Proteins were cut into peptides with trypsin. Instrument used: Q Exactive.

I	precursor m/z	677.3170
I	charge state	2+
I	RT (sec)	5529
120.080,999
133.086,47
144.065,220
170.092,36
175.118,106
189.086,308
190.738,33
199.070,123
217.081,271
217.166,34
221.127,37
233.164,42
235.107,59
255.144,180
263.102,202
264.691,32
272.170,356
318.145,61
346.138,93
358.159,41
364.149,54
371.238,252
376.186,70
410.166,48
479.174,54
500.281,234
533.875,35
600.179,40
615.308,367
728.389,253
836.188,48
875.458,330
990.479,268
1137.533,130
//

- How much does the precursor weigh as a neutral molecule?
  1352.619 Da, i.e. (m/z − 1.00728) × 2.

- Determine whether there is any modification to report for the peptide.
  No, none.

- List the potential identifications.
  DTFDFLDEVPR (very strong)

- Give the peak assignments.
  y1 +R (175.118) | y2 +P (272.170) | y3 +V (371.238) | y4 +E (500.281) | y5 +D (615.308) | y6 +L (728.389) | y7 +F (875.458) | y8 +D (990.479) | b2 +DT (217.081) | b3 +F (364.149) | b4 +D (479.174) | y2-NH3 (255.144) | b2-H2O (199.070) | b3-H2O (346.138) | a2 (189.086) | FD-CO internal (235.107) | FD internal (263.102) | LDE internal (358.159) | DFL internal (376.186) | FDF internal (410.166) | imm F (120.080)